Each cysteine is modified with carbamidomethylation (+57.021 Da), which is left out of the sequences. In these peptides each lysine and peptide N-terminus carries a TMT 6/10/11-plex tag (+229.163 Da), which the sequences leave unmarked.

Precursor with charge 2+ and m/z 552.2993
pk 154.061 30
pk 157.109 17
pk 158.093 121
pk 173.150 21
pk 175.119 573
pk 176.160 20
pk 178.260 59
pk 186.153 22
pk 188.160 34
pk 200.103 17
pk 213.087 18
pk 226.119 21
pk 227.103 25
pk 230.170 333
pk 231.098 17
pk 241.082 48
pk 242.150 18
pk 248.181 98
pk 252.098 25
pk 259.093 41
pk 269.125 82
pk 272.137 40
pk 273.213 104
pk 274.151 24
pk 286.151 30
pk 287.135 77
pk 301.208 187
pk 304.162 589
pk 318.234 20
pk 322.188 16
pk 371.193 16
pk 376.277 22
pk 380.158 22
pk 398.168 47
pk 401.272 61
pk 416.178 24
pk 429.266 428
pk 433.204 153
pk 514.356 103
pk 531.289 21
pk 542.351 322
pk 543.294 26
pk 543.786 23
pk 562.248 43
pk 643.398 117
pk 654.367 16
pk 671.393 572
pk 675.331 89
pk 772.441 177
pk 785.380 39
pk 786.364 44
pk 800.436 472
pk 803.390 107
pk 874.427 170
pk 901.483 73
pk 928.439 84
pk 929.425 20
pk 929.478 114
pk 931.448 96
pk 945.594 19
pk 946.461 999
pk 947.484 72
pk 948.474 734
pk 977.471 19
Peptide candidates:
- AQLEEER, very strong, 99%
Mods: only the fixed ones | Chemical formula: C43[13C]4H79N12[15N]O17 | Monoisotopic mass: 1102.5821 Da | Mass error: +1.7 ppm | Explained intensity: 64% | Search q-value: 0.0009
Peak annotations: y2 (304.162), y1 (175.119), b4 (671.393), b5 (800.436), b2 (429.266), whole tag (230.170), b3 (542.351), b1 (301.208), a5 (772.441), y3 (433.204), y1-17 (158.093), a4 (643.398), b6 (929.478), y6 (803.390), a1 (273.213), a3 (514.356), y5 (675.331), y2-17 (287.135), a6 (901.483), a2 (401.272), int. EE-18 (241.082), y6-17 (786.364), y4 (562.248), int. EE (259.093), y6-18 (785.380), y2-18 (286.151), p-18^2 (543.294), y3-17 (416.178), p-17^2 (543.786), int. QL (242.150), y1-18 (157.109), int. EE-28 (231.098), int. QLE (371.193), b4-17 (654.367)

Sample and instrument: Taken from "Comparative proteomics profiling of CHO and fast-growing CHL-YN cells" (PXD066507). The sample is from Cricetulus griseus. Sample details: tmt channels: CHO-K1-IgG cells, CHL-YN-IgG cells, lung tissue (triplicates); fraction: 24. The proteins underwent trypsin digestion. Fragmentation: HCD; instrument: Orbitrap Fusion Lumos.